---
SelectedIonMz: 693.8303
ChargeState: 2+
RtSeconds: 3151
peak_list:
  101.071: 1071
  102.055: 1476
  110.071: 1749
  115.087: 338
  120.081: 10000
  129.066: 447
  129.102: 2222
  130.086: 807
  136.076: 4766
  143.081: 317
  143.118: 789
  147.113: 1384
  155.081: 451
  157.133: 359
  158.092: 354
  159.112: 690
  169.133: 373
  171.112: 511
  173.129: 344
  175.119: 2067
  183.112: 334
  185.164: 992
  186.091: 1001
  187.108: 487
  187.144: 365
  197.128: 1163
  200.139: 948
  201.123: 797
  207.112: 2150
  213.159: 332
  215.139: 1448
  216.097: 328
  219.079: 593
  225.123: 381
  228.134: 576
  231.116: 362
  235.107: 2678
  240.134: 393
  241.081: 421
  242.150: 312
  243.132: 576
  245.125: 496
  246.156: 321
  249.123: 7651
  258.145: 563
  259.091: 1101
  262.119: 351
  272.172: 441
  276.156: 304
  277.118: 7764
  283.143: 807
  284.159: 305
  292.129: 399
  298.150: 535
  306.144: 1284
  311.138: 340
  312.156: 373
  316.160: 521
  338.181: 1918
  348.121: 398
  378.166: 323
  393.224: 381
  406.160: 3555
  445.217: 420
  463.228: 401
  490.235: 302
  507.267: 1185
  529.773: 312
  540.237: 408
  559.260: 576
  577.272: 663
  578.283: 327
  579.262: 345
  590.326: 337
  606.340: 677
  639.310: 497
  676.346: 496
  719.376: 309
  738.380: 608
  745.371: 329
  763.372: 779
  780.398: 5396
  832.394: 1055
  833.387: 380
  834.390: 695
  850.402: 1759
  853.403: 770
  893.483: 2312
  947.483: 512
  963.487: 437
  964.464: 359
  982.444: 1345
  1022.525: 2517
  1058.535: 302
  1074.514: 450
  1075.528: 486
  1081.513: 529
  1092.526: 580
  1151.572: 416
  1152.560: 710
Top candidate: YAAVEDVVSDYR, probability 0.99
Modified residues: none | Calculated mass: 1385.6463 Da | Precursor mass error: -0.2 ppm | Intensity explained: 20% | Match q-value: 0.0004 | Observed mass: 1385.646 Da | Order not fixed by the main ion series: Y1-A2, S9-D10
Annotation: immonium Y 136.076, b2 235.107, a2 207.112, y1 175.119, y2 338.181, immonium E 102.055, y8 982.444, b3 306.144, y7 853.403, y10 1152.560, y6 738.380, y9 1081.513, y5 639.310, y4 540.237, y1-NH3 158.092

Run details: The sample was sourced from Drosophila melanogaster. enzyme=trypsin. Spectra were recorded on Q Exactive using HCD fragmentation.